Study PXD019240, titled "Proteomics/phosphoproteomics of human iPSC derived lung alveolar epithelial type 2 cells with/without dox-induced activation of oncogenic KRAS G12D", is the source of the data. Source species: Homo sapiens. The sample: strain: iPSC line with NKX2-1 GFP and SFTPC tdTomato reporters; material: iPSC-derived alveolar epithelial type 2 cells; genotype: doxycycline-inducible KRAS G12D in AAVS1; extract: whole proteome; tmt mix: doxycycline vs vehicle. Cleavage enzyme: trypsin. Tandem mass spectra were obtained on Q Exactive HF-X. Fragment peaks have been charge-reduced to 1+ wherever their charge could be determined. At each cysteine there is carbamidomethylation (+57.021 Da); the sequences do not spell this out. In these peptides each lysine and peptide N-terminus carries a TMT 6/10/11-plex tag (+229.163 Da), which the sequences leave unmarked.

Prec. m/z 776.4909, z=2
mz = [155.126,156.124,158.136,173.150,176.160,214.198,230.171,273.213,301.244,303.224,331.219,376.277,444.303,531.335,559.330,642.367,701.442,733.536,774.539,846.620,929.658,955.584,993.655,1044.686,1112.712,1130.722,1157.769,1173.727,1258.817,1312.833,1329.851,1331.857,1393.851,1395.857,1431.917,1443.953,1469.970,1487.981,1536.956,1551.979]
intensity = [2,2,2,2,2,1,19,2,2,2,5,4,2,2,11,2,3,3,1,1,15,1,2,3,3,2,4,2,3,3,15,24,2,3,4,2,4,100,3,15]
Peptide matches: {"TLDM[+15.9949]IKK": "90%"}
Explained intensity: 33%
Bonds covered: 6 of 6
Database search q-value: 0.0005
Peak assignments: 230.171 = tag ion, 303.224 = a_1, 331.219 = b_1, 376.277 = y_1, 444.303 = b_2, 531.335 = a_3, 559.330 = b_3, 642.367 = b_4-CH4SO, 733.536 = y_2, 846.620 = y_3, 929.658 = y_4-CH4SO, 993.655 = y_4, 1044.686 = y_5-CH4SO, 1112.712 = b_6-CH4SO, 1157.769 = y_6-CH4SO, 1551.979 = prec